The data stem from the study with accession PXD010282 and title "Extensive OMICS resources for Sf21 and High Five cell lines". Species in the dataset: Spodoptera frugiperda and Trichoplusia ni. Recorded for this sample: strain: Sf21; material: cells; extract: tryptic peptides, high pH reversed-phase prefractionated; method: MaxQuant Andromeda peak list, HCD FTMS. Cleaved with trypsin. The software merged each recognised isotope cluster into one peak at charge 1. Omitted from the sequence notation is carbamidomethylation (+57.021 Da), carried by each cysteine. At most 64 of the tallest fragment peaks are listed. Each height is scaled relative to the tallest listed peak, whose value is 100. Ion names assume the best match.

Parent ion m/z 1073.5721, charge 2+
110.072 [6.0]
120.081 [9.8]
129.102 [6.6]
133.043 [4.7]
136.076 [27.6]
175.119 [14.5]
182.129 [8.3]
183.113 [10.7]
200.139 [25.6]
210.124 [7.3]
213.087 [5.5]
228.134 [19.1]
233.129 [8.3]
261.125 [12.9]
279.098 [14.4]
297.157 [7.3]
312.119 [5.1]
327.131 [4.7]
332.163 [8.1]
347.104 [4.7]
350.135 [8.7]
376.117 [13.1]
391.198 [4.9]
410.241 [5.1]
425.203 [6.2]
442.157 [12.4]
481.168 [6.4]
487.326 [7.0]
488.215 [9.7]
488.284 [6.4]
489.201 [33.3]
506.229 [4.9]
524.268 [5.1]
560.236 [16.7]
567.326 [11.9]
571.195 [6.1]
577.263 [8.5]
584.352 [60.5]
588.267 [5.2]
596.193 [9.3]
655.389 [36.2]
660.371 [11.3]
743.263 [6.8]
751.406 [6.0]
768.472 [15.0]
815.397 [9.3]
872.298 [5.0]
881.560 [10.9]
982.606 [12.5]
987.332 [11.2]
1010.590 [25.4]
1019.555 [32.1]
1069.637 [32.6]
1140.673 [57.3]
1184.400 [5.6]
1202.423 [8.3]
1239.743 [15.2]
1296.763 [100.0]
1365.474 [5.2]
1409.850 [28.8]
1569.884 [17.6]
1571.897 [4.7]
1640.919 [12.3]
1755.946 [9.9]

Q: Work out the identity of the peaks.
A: 133.04 (C(cam) immonium) | 136.08 (Y immonium) | 175.12 (y1) | 200.14 (a2) | 210.12 (b2-H2O) | 228.13 (b2) | 279.10 (int(YD)) | 297.16 (int(PAQ)) | 347.10 (int(DAC)) | 350.14 (int(YDA)) | 391.20 (b3) | 410.24 (int(PAQL)) | 488.22 (b4-H2O) | 489.20 (b4-NH3) | 506.23 (b4) | 560.24 (b5-NH3) | 567.33 (y5-NH3) | 577.26 (b5) | 584.35 (y5) | 655.39 (y6) | 768.47 (y7) | 881.56 (y8) | 982.61 (y9) | 1069.64 (y10) | 1140.67 (y11) | 1239.74 (y12) | 1296.76 (y13) | 1409.85 (y14) | 1569.88 (y15) | 1640.92 (y16) | 1755.95 (y17)

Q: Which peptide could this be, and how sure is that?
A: QVYDACIGVASTLLAPAQLR
Confidence: confident, 99%

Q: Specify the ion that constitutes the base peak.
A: The identity of the m/z 1296.763 peak is y13: the last 13 residues (GVASTLLAPAQLR), charge 1+.